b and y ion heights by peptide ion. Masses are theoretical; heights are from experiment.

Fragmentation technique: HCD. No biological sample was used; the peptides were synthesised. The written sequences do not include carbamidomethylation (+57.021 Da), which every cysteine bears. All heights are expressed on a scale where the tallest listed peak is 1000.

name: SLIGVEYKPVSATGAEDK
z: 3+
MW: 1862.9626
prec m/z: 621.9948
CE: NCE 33
peak,m/z,Rel. Int.,label
1,147.11,122,y1
2,201.12,381,b2
3,262.14,106,y2
4,314.21,40,b3
5,371.23,66,b4
6,391.18,18,y3
7,462.22,34,y4
8,470.30,11,b5
9,487.74,49,y10 2+
10,519.24,111,y5
11,551.79,68,y11 2+
12,587.33,17,b11 2+
13,620.29,114,y6
14,633.32,30,y12 2+
15,691.33,66,y7
16,697.84,64,y13 2+
17,747.38,48,y14 2+
18,775.89,318,y15 2+
19,778.36,196,y8
20,832.43,178,y16 2+
21,877.43,51,y9
22,974.48,1000,y10
23,1102.57,120,y11
24,1265.64,79,y12
25,1394.68,20,y13
END

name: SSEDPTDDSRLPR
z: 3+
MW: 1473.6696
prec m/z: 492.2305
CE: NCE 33
peak,m/z,Rel. Int.,label
1,175.07,82,b2
2,175.12,104,y1
3,272.17,28,y2
4,304.11,6,b3
5,314.70,229,y5 2+
6,372.21,101,y6 2+
7,385.26,20,y3
8,419.14,6,b4
9,429.73,29,y7 2+
10,480.25,63,y8 2+
11,528.78,1000,y9 2+
12,586.29,134,y10 2+
13,628.39,22,y5
14,650.81,111,y11 2+
15,694.33,47,y12 2+
16,858.44,6,y7
17,959.49,5,y8
END

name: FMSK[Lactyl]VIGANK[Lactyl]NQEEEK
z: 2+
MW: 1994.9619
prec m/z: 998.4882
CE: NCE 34
peak,m/z,Rel. Int.,label
1,147.11,56,y1
2,276.16,63,y2
3,279.12,236,b2
4,366.15,54,b3
5,405.20,74,y3
6,534.24,116,y4
7,566.26,153,b4
8,662.30,112,y5
9,665.33,131,b5
10,666.33,91,y11 2+
11,776.34,304,y6
12,976.46,135,y7
13,1090.50,257,y8
14,1161.54,217,y9
15,1218.56,1000,y10
16,1331.64,647,y11
17,1430.71,235,y12
18,1630.83,57,y13
19,1717.86,58,y14
END

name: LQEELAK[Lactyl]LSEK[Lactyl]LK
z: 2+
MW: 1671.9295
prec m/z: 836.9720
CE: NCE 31
peak,m/z,Rel. Int.,label
1,147.11,409,y1
2,242.15,987,b2
3,260.20,202,y2
4,371.19,447,b3
5,460.31,415,y3
6,495.30,33,y7 2+
7,500.24,679,b4
8,587.36,64,y9 2+
9,589.36,222,y4
10,613.32,154,b5
11,676.39,683,y5
12,684.36,109,b6
13,707.38,6,b11 2+
14,780.43,73,y12 2+
15,789.47,1000,y6
16,884.47,63,b7
17,989.59,499,y7
18,997.56,14,b8
19,1060.62,935,y8
20,1084.59,21,b9
21,1173.71,417,y9
22,1302.75,167,y10
23,1413.75,116,b11
24,1431.79,688,y11
END